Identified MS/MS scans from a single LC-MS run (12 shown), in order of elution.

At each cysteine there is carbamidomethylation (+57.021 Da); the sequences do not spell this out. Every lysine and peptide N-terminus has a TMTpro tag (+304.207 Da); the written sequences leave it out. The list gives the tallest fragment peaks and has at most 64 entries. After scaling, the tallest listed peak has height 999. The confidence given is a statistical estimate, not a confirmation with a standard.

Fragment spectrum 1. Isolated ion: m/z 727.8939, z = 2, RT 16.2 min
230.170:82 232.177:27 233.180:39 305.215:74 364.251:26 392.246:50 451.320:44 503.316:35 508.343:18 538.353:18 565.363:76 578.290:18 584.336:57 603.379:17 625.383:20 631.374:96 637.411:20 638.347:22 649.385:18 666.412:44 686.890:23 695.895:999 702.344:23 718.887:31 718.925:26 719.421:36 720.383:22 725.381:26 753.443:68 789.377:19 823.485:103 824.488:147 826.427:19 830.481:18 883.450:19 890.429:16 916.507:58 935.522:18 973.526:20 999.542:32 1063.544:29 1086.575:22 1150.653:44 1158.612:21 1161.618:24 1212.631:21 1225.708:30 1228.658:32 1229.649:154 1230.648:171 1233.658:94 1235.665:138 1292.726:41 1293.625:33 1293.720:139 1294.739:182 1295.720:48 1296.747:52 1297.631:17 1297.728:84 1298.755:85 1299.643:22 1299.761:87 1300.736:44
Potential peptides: {"SM(+15.99)YSTGGK": "fairly confident, 90%"}
Intensity explained: 41%
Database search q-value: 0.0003
Peak assignments:
- 695.895: p-CH4SO++
- 565.363: y(3)
- 305.215: tag ion
- 753.443: y(5)
- 916.507: y(6)
- 392.246: b(1)
- 451.320: y(1)
- 666.412: y(4)
- 999.542: y(7)-CH4SO
- 718.887: p-H2O++
- 1063.544: y(7)
- 725.381: b(4)-CH4SO
- 364.251: a(1)
- 702.344: b(3)
- 638.347: b(3)-CH4SO
- 826.427: b(5)-CH4SO
- 789.377: b(4)
- 883.450: b(6)-CH4SO
- 649.385: y(4)-NH3
- 508.343: y(2)
- 890.429: b(5)

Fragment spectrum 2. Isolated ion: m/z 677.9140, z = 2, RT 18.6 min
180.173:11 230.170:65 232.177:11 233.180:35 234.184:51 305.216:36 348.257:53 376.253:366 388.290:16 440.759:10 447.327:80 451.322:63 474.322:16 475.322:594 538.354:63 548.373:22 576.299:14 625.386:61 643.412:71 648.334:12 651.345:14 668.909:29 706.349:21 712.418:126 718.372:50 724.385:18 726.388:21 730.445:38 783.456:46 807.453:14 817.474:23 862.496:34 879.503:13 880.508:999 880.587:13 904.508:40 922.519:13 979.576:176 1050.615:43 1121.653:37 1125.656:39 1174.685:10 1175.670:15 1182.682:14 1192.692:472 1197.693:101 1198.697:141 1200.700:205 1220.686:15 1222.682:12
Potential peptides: {"AVPASSSK": "confident, 99%"}
Intensity explained: 65%
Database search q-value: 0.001
Peak assignments:
- 880.508: y(6)
- 475.322: b(2)
- 376.253: b(1)
- 979.576: y(7)
- 712.418: y(4)
- 447.327: a(2)
- 643.412: b(4)
- 538.354: y(2)
- 451.322: y(1)
- 625.386: y(3)
- 348.257: a(1)
- 783.456: y(5)
- 904.508: b(7)
- 730.445: b(5)
- 305.216: tag ion
- 862.496: y(6)-H2O
- 668.909: p-H2O++
- 817.474: b(6)
- 440.759: y(6)++

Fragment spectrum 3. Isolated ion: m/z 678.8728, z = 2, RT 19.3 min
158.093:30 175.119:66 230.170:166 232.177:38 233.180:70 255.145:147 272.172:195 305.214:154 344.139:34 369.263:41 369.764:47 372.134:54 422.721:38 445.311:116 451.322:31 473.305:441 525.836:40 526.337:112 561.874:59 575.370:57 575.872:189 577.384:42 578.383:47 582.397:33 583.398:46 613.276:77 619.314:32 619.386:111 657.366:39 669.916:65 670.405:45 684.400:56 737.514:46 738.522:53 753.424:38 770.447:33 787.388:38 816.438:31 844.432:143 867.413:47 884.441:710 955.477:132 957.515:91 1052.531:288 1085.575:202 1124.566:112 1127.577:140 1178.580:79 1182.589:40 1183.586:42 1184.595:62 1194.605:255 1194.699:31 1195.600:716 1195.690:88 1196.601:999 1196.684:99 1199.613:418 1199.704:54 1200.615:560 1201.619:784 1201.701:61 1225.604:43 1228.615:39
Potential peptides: {"PAPGGCIQPR": "confident, 99%"}
Intensity explained: 30%
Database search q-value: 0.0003
Peak assignments:
- 884.441: y(8)
- 473.305: b(2)
- 1085.575: b(8)
- 272.172: y(2)
- 305.214: tag ion
- 255.145: y(2)-NH3
- 844.432: b(6)
- 955.477: y(9)
- 445.311: a(2)
- 957.515: b(7)
- 613.276: int. PGGCIQ
- 175.119: y(1)
- 684.400: b(5)
- 372.134: int. PGGC
- 867.413: y(8)-NH3
- 787.388: y(7)
- 816.438: a(6)
- 158.093: y(1)-NH3

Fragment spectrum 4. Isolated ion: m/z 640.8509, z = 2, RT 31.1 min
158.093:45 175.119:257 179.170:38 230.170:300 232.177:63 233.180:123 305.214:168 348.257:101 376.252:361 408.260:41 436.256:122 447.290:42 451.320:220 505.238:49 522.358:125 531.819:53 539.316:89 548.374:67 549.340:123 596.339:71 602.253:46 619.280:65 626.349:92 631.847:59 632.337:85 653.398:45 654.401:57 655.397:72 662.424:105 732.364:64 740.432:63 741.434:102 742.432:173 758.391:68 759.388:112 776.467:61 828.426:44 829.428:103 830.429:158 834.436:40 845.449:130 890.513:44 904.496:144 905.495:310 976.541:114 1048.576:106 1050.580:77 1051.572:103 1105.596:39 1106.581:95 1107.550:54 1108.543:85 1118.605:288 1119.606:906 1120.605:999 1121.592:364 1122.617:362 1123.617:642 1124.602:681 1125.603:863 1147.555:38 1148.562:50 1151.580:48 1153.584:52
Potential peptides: {"MLINGGSER": "fairly confident, 90%"}
Intensity explained: 15%
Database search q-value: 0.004
Peak assignments:
- 175.119: y(1)
- 305.214: tag ion
- 845.449: y(8)
- 549.340: b(2)
- 436.256: b(1)
- 662.424: b(3)
- 1106.581: b(8)
- 632.337: p-NH3++
- 619.280: y(6)
- 732.364: y(7)
- 776.467: b(4)
- 631.847: p-H2O++
- 505.238: y(5)
- 602.253: y(6)-NH3
- 158.093: y(1)-NH3
- 890.513: b(6)
- 828.426: y(8)-NH3
- 408.260: a(1)

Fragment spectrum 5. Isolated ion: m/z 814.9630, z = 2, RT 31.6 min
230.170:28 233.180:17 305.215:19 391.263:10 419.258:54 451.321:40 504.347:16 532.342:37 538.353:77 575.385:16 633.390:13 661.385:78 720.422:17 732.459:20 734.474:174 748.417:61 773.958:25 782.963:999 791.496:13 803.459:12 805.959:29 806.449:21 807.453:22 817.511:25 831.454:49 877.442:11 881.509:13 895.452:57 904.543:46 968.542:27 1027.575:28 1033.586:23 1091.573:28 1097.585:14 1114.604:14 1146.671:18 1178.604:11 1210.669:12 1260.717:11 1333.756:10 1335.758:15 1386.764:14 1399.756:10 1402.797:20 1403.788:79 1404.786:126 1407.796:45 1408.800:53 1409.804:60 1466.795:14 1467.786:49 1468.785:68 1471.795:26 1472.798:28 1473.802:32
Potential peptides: {"NLESM(+15.99)PVSK": "confident, 99%"}
Intensity explained: 71%
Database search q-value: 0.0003
Peak assignments:
- 782.963: p-CH4SO++
- 734.474: y(4)
- 661.385: b(3)
- 538.353: y(2)
- 748.417: b(4)
- 895.452: b(5)
- 419.258: b(1)
- 831.454: b(5)-CH4SO
- 904.543: y(6)-CH4SO
- 451.321: y(1)
- 532.342: b(2)
- 805.959: p-H2O++
- 1027.575: b(7)-CH4SO
- 1091.573: b(7)
- 968.542: y(6)
- 817.511: y(5)-CH4SO
- 1033.586: y(7)-CH4SO
- 806.449: p-NH3++
- 305.215: tag ion
- 1146.671: y(8)-CH4SO
- 720.422: a(4)
- 504.347: a(2)
- 1114.604: b(8)-CH4SO
- 1097.585: y(7)
- 881.509: y(5)
- 633.390: a(3)
- 1210.669: y(8)
- 877.442: b(5)-H2O
- 1178.604: b(8)
- 391.263: a(1)

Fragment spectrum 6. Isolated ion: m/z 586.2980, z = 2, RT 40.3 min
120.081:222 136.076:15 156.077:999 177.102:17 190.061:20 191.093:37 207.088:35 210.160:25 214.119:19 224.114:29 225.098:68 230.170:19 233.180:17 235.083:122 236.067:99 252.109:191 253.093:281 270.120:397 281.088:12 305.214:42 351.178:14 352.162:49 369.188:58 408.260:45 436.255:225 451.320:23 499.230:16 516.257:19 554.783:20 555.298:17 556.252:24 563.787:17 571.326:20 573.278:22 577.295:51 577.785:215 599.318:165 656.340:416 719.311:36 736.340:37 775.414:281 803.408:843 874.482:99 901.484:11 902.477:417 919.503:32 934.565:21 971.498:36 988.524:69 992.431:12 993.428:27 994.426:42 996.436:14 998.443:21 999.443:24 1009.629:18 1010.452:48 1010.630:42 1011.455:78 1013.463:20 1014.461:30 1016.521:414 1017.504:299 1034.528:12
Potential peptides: {"MYGFVNH": "confident, 99%"}
Intensity explained: 81%
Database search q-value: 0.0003
Peak assignments:
- 156.077: y(1)
- 803.408: b(4)
- 902.477: b(5)
- 656.340: b(3)
- 1016.521: b(6)
- 270.120: y(2)
- 775.414: a(4)
- 253.093: y(2)-NH3
- 436.255: b(1)
- 120.081: imm(F)
- 577.785: p-NH3++
- 252.109: y(2)-H2O
- 599.318: b(2)
- 874.482: a(5)
- 988.524: a(6)
- 369.188: y(3)
- 577.295: p-H2O++
- 352.162: y(3)-NH3
- 408.260: a(1)
- 305.214: tag ion
- 736.340: y(6)
- 719.311: y(6)-NH3
- 556.252: y(5)-NH3
- 573.278: y(5)
- 571.326: a(2)
- 516.257: y(4)
- 214.119: int. VN
- 499.230: y(4)-NH3
- 136.076: imm(Y)
- 351.178: y(3)-H2O

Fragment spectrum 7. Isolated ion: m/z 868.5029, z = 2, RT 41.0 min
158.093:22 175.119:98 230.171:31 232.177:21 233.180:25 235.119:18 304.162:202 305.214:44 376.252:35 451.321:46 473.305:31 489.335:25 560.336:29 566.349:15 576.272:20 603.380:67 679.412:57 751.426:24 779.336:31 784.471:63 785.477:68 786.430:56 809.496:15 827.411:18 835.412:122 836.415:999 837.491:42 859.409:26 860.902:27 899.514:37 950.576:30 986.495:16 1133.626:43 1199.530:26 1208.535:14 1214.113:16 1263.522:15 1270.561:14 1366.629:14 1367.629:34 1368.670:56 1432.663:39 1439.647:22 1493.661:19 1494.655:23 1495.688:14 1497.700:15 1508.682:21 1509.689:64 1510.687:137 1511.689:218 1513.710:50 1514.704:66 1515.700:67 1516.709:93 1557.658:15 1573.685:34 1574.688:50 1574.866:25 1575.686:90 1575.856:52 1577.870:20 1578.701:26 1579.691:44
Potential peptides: {"ALNPHIGYDK": "fairly confident, 85%", "other": "doubtful, 15%"}
Intensity explained: 12%
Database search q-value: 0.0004
Peak assignments:
- 603.380: b(3)
- 786.430: y(4)
- 451.321: y(1)
- 305.214: tag ion
- 1133.626: y(7)
- 837.491: b(5)
- 899.514: y(5)
- 376.252: b(1)
- 950.576: b(6)
- 489.335: b(2)
- 566.349: y(2)
- 809.496: a(5)

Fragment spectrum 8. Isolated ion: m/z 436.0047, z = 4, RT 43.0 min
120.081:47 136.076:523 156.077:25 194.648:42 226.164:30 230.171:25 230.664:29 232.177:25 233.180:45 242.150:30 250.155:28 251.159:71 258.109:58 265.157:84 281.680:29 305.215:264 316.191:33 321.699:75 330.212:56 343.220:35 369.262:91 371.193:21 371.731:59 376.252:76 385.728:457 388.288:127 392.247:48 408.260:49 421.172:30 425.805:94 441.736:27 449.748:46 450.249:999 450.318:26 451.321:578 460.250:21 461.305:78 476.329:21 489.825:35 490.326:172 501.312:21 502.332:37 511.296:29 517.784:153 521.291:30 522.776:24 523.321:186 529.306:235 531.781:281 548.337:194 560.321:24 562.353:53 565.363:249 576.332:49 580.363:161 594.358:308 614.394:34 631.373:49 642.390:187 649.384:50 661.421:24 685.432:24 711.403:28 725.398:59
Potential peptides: {"SHLQEYLNK isolated at M+1": "confident, 99%"}
Intensity explained: 63%
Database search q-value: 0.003
Peak assignments:
- 450.249: b(5)++
- 451.321: y(1)
- 136.076: imm(Y)
- 385.728: b(4)++
- 531.781: b(6)++
- 305.215: tag ion
- 565.363: y(2)
- 529.306: b(2)
- 548.337: y(2)-NH3
- 642.390: b(3)
- 265.157: b(2)++
- 321.699: b(3)++
- 258.109: int. QE
- 392.247: b(1)
- 614.394: a(3)
- 226.164: y(1)++
- 421.172: int. QEY
- 242.150: int. LQ
- 511.296: b(2)-H2O
- 441.736: b(5)-NH3++
- 522.776: b(6)-H2O++
- 661.421: y(3)-NH3
- 501.312: a(2)
- 371.193: int. LQE

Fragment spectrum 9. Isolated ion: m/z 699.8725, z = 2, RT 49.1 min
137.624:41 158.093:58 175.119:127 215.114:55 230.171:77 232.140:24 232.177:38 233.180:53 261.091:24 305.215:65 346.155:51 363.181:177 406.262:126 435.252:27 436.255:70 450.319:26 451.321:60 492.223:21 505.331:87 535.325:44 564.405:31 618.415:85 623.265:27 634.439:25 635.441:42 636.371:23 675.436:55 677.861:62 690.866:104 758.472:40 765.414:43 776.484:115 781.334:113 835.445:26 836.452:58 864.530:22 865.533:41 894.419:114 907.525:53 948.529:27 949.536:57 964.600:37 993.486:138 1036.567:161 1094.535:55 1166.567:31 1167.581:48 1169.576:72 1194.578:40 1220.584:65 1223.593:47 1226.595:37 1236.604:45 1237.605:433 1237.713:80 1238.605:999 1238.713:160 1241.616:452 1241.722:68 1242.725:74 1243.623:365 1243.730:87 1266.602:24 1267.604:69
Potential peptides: {"TVLGTMEMGR": "confident, 99%"}
Intensity explained: 30%
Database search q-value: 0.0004
Peak assignments:
- 363.181: y(3)
- 1036.567: b(7)
- 993.486: y(9)
- 175.119: y(1)
- 406.262: b(1)
- 776.484: b(5)
- 894.419: y(8)
- 781.334: y(7)
- 690.866: p-H2O++
- 505.331: b(2)
- 618.415: b(3)
- 305.215: tag ion
- 158.093: y(1)-NH3
- 215.114: y(2)-NH3
- 675.436: b(4)
- 907.525: b(6)
- 346.155: y(3)-NH3
- 758.472: b(5)-H2O
- 623.265: y(5)
- 232.140: y(2)
- 492.223: y(4)

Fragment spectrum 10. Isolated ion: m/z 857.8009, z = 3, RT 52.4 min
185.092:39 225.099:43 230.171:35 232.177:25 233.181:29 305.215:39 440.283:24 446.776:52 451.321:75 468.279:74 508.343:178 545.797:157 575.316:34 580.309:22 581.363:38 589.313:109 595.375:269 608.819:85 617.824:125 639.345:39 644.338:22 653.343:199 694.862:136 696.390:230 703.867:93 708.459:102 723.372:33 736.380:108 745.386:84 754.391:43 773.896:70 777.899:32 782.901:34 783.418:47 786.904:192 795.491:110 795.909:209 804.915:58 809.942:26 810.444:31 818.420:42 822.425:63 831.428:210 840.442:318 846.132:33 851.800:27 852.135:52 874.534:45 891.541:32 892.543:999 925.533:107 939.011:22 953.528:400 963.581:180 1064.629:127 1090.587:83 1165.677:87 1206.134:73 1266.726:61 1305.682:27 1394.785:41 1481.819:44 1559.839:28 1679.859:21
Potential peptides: {"YLDSGIHSGATTTAPSLSGK": "confident, 99%"}
Intensity explained: 86%
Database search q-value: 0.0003
Peak assignments:
- 892.543: y(6)
- 953.528: b(6)
- 840.442: b(5)
- 595.375: y(3)
- 696.390: b(3)
- 831.428: b(14)-H2O++
- 795.909: b(13)-H2O++
- 653.343: b(10)++
- 963.581: y(7)
- 508.343: y(2)
- 545.797: b(7)++
- 694.862: b(11)-H2O++
- 1064.629: y(8)
- 617.824: b(9)++
- 795.491: y(5)
- 589.313: b(8)++
- 925.533: a(6)
- 708.459: y(4)
- 703.867: b(11)++
- 1165.677: y(9)
- 608.819: b(9)-H2O++
- 745.386: b(12)-H2O++
- 1090.587: b(7)
- 451.321: y(1)
- 468.279: b(1)
- 1266.726: y(10)
- 804.915: b(13)++
- 852.135: p-NH3+++
- 446.776: y(6)++
- 783.418: b(4)
- 874.534: y(6)-H2O
- 1481.819: y(13)
- 754.391: b(12)++
- 225.099: int. HS
- 1394.785: y(12)
- 305.215: tag ion
- 185.092: int. PS
- 581.363: b(2)
- 810.444: y(14)++ 13C
- 851.800: p-H2O+++
- 1305.682: b(10)
- 809.942: y(14)++
- 440.283: a(1)
- 644.338: b(10)-H2O++
- 580.309: b(8)-H2O++
- 1679.859: b(14)

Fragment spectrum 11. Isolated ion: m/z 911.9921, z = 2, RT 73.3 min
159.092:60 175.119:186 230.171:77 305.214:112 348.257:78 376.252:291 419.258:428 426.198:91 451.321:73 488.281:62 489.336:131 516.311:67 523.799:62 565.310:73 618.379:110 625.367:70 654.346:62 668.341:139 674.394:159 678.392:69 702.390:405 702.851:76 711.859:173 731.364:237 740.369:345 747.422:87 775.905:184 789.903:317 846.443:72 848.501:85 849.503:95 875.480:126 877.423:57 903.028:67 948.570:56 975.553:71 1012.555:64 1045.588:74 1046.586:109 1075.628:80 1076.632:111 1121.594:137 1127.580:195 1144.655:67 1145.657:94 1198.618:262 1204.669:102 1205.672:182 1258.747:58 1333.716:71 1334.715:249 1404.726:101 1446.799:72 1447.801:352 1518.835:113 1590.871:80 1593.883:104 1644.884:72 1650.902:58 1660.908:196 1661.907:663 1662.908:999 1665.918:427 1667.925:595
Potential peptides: {"NPWPNVDAHSGVLL": "confident, 99%"}
Intensity explained: 35%
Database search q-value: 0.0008
Peak assignments:
- 419.258: b(1)
- 702.390: b(3)
- 740.369: b(11)++
- 789.903: b(12)++
- 1198.618: b(8)
- 731.364: b(11)-H2O++
- 1127.580: b(7)
- 711.859: b(10)++
- 674.394: a(3)
- 668.341: b(9)++
- 1121.594: y(11)
- 305.214: tag ion
- 1404.726: y(13)
- 426.198: int. PNVD
- 702.851: b(10)-H2O++
- 846.443: b(13)++
- 625.367: y(6)
- 678.392: y(7)-H2O
- 516.311: b(2)
- 1012.555: b(6)
- 654.346: y(12)++
- 159.092: imm(W)

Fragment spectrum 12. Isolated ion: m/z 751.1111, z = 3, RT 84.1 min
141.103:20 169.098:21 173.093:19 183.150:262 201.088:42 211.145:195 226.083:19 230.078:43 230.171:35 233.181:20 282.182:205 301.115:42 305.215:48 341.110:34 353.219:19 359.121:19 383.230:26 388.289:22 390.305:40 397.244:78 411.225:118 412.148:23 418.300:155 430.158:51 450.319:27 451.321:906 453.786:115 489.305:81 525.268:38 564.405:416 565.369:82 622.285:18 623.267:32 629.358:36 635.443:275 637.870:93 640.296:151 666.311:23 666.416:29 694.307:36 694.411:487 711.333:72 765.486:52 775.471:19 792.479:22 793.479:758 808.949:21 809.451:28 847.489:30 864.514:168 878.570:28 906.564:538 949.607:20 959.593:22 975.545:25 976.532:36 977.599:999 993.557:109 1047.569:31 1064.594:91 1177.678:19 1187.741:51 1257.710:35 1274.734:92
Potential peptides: {"IFEVLAPLAENDAIK": "confident, 99%"}
Intensity explained: 91%
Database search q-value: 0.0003
Peak assignments:
- 977.599: b(6)
- 451.321: y(1)
- 793.479: b(4)
- 906.564: b(5)
- 694.411: b(3)
- 564.405: y(2)
- 635.443: y(3)
- 183.150: int. PL-CO
- 282.182: int. LAP
- 211.145: int. PL
- 864.514: y(5)
- 418.300: b(1)
- 640.296: int. PLAEND
- 411.225: int. PLAE
- 993.557: y(6)
- 637.870: y(9)++
- 1274.734: y(9)
- 1064.594: y(7)
- 565.369: b(2)
- 765.486: a(4)
- 430.158: int. AEND
- 1187.741: b(8)
- 305.215: tag ion
- 230.078: int. ND
- 301.115: int. NDA
- 201.088: int. AE
- 390.305: a(1)
- 525.268: int. PLAEN
- 976.532: y(6)-NH3
- 629.358: y(9)-NH3++
- 1257.710: y(9)-NH3
- 341.110: int. END-H2O
- 1047.569: y(7)-NH3
- 847.489: y(5)-NH3
- 666.416: a(3)
- 878.570: a(5)
- 975.545: y(6)-H2O
- 959.593: b(6)-H2O
- 169.098: int. AP
- 141.103: int. AP-CO
- 949.607: a(6)
- 173.093: int. AE-CO
- 775.471: b(4)-H2O
- 359.121: int. END
- 1177.678: y(8)
- 353.219: int. APLA

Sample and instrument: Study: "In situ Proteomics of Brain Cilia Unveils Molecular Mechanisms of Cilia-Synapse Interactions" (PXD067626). Sample from Mus musculus. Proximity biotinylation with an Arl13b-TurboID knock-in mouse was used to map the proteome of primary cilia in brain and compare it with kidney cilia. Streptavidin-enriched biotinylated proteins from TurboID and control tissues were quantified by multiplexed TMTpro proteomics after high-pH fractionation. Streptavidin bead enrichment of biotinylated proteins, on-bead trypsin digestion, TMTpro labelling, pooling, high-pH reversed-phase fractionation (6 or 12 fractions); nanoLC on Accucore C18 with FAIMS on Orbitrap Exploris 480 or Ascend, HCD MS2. Sample details: extract: streptavidin-enriched biotinylated proteins; fraction: fraction 7. Protease: trypsin. Which fragmentation method? HCD.